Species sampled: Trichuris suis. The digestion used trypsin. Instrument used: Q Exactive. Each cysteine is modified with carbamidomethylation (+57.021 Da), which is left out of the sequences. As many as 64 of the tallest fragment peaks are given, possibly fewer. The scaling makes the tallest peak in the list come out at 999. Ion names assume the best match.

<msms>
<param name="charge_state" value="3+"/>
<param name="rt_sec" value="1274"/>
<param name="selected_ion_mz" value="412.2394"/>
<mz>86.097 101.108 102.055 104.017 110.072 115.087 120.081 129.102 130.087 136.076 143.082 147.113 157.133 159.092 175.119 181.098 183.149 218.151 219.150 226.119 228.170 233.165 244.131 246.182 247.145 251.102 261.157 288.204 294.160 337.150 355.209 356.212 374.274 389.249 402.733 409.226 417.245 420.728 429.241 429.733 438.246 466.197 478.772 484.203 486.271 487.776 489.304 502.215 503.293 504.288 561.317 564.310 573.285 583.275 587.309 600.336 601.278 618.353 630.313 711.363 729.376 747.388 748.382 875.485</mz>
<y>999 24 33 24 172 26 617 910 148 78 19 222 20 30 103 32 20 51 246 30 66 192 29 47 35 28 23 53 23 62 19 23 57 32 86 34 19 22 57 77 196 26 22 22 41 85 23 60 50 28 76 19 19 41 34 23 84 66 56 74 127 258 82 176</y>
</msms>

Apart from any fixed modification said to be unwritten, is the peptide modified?
No modification to report.

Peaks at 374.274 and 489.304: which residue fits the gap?
The residue matching the gap of 115.030 is aspartate (D), residue mass 115.027.

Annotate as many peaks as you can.
y1+ +K 147.113
y2+ +V 246.182
y3+ +K 374.274
y4+ +D 489.304
y5+ +E 618.353
y6+ +E 747.388
y7+ +K 875.485
y7++ 438.246
y8++ +V 487.776
y9++ +F 561.317
b2+ +LF 261.157
y1-H2O+ 129.102
y1-NH3+ 130.087
y2-H2O+ 228.170
y7-H2O++ 429.241
y7-NH3++ 429.733
y8-H2O++ 478.772
b5-NH3+ 600.336
b6-NH3+ 729.376
b8-H2O++ 486.271
a2+ 233.165
internal FV-CO 219.150
internal DK 244.131
internal FV 247.145
internal KEED 502.215
Imm-L/I 86.097
Imm-K 101.108
Imm-E 102.055
Imm-F 120.081

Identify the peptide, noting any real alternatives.
1) LFVKEEDKVK, almost certain

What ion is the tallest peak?
The identity of the m/z 86.097 peak is Imm-L/I: the immonium ion of leucine or isoleucine.

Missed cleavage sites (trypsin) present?
2 missed, following K4 and K8.

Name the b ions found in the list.
b2.

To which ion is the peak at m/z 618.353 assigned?
m/z 618.353, ion y5+, the last 5 residues (EDKVK), charge 1+.